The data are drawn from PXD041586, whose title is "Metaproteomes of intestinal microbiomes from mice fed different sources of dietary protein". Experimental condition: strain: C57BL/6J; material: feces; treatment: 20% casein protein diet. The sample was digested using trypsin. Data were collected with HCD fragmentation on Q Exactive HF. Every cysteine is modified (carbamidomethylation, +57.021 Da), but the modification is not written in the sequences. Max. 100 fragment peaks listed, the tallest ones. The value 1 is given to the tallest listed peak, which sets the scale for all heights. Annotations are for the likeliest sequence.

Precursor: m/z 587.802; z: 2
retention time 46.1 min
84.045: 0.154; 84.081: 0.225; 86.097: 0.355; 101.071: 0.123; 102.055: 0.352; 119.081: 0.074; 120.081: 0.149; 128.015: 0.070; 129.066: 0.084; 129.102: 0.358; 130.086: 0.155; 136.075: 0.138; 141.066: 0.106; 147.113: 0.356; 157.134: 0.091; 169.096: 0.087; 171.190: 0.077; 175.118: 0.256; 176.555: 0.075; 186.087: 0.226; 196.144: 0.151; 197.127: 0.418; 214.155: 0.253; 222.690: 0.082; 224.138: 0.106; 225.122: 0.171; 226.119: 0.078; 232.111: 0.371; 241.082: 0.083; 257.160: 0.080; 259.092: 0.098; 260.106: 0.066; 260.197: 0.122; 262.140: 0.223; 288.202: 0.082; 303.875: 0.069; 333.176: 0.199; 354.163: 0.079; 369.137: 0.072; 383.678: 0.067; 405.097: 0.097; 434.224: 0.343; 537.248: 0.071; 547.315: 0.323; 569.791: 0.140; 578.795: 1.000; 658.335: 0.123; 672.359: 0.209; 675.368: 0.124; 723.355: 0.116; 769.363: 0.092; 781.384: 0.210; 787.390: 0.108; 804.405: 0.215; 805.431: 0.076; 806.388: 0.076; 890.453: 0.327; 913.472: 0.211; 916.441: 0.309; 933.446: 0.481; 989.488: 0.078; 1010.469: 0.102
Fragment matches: 84.05: immonium E-H2O, 84.08: immonium K-NH3, 86.10: immonium L/I, 101.07: a(1)+, 102.06: immonium E, 129.10: y(1)-H2O+, 130.09: y(1)-NH3+, 147.11: y(1)+, 214.16: a(2)+, 224.14: b(2)-H2O+, 225.12: b(2)-NH3+, 241.08: int(EE-H2O), 259.09: int(EE), 262.14: y(2)+, 333.18: y(3)+, 354.16: b(3)-NH3+, 434.22: y(4)+, 547.32: y(5)+, 578.80: parent-H2O++, 658.34: y(6)-NH3+, 675.37: y(6)+, 723.36: b(6)-H2O+, 787.39: y(7)-NH3+, 804.41: y(7)+, 913.47: b(8)+, 916.44: y(8)-NH3+, 933.45: y(8)+, 1010.47: b(9)-H2O+
Potential peptides:
1) QLEEQLTADK (near certain, 99%)
Calculated mass: 1173.5877 Da
Share of listed intensity explained: 60%
Cleavages seen: 8 of 9
Residues whose order the peaks leave open: Q1-L2